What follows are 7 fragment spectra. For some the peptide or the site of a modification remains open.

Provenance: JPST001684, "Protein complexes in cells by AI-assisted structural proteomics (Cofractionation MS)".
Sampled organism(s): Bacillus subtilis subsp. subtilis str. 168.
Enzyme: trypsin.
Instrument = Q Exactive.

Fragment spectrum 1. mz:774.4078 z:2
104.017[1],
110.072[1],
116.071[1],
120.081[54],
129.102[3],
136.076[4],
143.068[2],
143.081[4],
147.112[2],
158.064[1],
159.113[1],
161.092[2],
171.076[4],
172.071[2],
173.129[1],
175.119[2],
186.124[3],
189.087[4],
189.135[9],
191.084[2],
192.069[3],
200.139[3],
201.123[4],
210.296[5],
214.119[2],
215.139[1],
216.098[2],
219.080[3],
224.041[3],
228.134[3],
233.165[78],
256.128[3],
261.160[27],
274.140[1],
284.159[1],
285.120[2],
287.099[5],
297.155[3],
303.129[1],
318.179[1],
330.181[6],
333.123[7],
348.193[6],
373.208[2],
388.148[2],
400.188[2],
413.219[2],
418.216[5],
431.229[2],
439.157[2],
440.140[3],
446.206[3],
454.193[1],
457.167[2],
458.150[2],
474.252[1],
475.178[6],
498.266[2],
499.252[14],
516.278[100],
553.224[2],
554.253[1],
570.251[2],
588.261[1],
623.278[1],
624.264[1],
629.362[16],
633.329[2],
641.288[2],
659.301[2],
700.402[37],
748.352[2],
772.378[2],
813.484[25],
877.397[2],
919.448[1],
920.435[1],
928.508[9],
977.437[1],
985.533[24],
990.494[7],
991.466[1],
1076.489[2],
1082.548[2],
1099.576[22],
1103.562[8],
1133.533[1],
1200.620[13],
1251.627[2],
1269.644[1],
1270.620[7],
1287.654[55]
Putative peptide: FISTNGDIAIPTE(+14.02)R
Confidence: 70%
Runners-up: FISTNGDIAIPTER(+14.02), 20%
Localization is not certain.
Fragment assignments, taking the likeliest candidate: Imm-F (120.081); ST-CO internal (161.092); ST-H2O internal (171.076); NG internal (172.071); IS-CO internal (173.129); y1 (175.119); ST internal (189.087); IS internal (201.123); TN internal (216.098); a2 (233.165); b2 (261.160); STN-H2O internal (285.120); NGD internal (287.099); STN internal (303.129); y2 (318.179); b3-H2O (330.181); b3 (348.193); TNGD internal (388.148); b4-H2O (431.229); y4-H2O (498.266); y4-NH3 (499.252); y4 (516.278); y5 (629.362); y6 (700.402); y7 (813.484); b9 (919.448); y8 (928.508); y9 (985.533); y10-NH3 (1082.548); y10 (1099.576); y11 (1200.620); y12-H2O (1269.644); y12-NH3 (1270.620); y12 (1287.654)

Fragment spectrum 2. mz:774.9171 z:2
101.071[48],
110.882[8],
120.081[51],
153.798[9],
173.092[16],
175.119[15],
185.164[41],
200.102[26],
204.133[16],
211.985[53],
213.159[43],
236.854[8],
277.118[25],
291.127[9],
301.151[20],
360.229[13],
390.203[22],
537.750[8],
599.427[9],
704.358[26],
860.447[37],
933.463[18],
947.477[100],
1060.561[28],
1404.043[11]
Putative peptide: VLFEISGVSE(+14.02)EVAR
Confidence: 45%
Runners-up: VLFEISGVSEE(+14.02)VAR, 45%
Localization is not certain.
Fragment assignments, taking the likeliest candidate: Imm-F (120.081); y1 (175.119); a2 (185.164); b2 (213.159); FE internal (277.118); b3 (360.229); LFE internal (390.203); y6 (704.358); y8 (860.447); y9 (947.477); y10 (1060.561)

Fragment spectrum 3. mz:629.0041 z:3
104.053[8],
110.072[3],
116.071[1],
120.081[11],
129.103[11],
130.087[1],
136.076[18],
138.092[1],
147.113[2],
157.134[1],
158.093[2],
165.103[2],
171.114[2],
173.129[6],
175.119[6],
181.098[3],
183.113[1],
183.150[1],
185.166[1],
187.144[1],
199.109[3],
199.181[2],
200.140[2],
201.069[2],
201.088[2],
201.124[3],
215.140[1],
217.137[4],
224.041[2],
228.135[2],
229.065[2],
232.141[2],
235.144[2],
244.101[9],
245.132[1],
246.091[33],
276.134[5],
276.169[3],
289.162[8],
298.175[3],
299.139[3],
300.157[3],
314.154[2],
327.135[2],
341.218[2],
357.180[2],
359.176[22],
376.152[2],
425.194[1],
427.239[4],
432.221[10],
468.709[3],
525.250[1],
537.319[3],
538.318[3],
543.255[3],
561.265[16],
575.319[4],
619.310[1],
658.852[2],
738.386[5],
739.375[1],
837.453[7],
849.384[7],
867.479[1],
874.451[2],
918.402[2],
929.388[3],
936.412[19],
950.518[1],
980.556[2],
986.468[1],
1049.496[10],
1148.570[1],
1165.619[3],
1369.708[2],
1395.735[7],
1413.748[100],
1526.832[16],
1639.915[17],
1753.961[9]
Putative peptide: MNLIPTVIEQTNRGE(+14.02)R
Confidence: 45%
Runners-up: MNLIPTVIEQTNR(+14.02)GER, 35%
Localization is not certain.
Fragment assignments, taking the likeliest candidate: Imm-M (104.053); y1-NH3 (158.093); PT-CO internal (171.114); TV-CO internal (173.129); y1 (175.119); PT-H2O internal (181.098); TV-H2O internal (183.113); PT internal (199.109); NL-CO internal (200.140); GE(+14.02) internal (201.088); TV internal (201.124); NL internal (228.135); b2-NH3 (229.065); b2 (246.091); PTV internal (298.175); NLI internal (341.218); b3 (359.176); y11++ (658.852); y7 (874.451); y8-NH3 (986.468); y12-H2O (1395.735); y12 (1413.748); y13 (1526.832); y14 (1639.915); y15 (1753.961)

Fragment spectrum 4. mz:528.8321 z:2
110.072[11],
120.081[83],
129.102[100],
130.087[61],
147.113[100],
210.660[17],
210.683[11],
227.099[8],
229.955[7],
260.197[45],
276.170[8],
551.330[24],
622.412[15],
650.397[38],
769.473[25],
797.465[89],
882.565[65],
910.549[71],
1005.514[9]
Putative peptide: Q(-17.03)GIIRVFLK
Confidence: 70%
Fragment assignments: Imm-F (120.081); y1-H2O (129.102); y1-NH3 (130.087); y1 (147.113); y2 (260.197); b5++ (276.170); b5 (551.330); b6 (650.397); a7 (769.473); b7 (797.465); b8 (910.549)

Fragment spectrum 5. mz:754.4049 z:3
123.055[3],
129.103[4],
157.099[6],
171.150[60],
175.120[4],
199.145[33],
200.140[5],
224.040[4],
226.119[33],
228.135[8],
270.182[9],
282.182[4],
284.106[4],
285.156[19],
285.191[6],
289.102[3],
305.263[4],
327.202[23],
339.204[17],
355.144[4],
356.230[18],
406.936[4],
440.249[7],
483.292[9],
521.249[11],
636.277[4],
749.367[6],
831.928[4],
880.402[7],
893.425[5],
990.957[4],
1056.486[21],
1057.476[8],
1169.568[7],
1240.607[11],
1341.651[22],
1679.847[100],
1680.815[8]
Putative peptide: VVAGVGVPQITAIYDCATEARK
Confidence: 90%
Fragment assignments: y1-H2O (129.103); GV internal (157.099); a2 (171.150); b2 (199.145); PQ internal (226.119); VAG internal (228.135); b3 (270.182); AGVG internal (285.156); b4 (327.202); PQI internal (339.204); PQIT internal (440.249); b6 (483.292); y8 (893.425); y9 (1056.486); y10 (1169.568); y11 (1240.607); y12 (1341.651); y15 (1679.847)

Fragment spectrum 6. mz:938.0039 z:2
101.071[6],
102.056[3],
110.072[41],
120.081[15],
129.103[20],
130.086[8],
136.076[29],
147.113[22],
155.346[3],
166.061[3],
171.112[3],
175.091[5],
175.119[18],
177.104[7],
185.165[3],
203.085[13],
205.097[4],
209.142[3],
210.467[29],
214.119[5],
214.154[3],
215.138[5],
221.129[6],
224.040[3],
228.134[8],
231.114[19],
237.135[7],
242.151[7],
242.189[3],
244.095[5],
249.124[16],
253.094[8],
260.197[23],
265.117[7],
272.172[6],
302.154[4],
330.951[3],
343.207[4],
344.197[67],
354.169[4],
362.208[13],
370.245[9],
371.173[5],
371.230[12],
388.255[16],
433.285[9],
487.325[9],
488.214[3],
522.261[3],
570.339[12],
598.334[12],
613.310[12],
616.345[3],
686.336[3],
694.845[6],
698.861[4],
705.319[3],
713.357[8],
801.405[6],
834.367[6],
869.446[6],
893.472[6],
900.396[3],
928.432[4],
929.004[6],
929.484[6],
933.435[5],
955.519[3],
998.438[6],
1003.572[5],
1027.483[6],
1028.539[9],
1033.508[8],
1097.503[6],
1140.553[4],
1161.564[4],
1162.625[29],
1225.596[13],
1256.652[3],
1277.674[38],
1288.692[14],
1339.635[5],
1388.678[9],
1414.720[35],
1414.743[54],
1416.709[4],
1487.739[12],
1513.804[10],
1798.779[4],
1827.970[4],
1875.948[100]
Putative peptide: FTLVHN(+0.98)GVIENYVQLK
Confidence: 99%
PTMs: deamidation on N6 | Precursor error: -0.3 ppm | Explained intensity: 57% | Cleavages seen: 12 of 15 | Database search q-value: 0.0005
Fragment assignments: Imm-Q (101.071); Imm-E (102.056); Imm-H (110.072); Imm-F (120.081); y1-H2O (129.103); y1-NH3 (130.086); Imm-Y (136.076); y1 (147.113); QL-CO internal (214.154); TL internal (215.138); a2 (221.129); VQ internal (228.134); b2-H2O (231.114); VH internal (237.135); QL internal (242.151); EN internal (244.095); b2 (249.124); HN(+0.98) internal (253.094); y2 (260.197); b3-H2O (344.197); b3 (362.208); y3-H2O (370.245); y3-NH3 (371.230); y3 (388.255); y4 (487.325); a5 (570.339); b5 (598.334); b11++ (613.310); b12-NH3++ (686.336); b12++ (694.845); y12-H2O++ (698.861); b6 (713.357); b8 (869.446); y7 (893.472); precursor-H2O++ (929.004); precursor-NH3++ (929.484); y11 (1277.674); b12 (1388.678); y12 (1414.743); b13 (1487.739); y13 (1513.804)

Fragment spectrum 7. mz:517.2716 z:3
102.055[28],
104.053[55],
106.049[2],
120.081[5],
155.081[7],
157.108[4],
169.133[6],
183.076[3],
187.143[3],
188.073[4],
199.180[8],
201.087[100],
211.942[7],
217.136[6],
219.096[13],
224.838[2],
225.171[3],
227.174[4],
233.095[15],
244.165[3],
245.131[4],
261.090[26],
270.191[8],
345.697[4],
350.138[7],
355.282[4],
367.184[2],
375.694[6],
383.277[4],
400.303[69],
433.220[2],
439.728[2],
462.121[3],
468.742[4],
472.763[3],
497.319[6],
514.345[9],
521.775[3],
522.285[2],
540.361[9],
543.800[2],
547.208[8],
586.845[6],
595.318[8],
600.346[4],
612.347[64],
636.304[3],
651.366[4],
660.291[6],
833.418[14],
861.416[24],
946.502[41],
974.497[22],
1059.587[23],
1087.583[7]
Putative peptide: RLLNDPQLILMEA and an aluminium ion in place of three protons (+23.958 Da), position not fixed by the fragments
Confidence: 90%
Fragment assignments: Imm-E (102.055); Imm-M (104.053); y2-H2O (201.087); y2 (219.096); b2 (270.191); y3 (350.138); a3 (355.282); b6++ (367.184); b3 (383.277); b4 (497.319); b5 (636.304); a7 (833.418); b7 (861.416); a8 (946.502); b8 (974.497); a9 (1059.587); b9 (1087.583)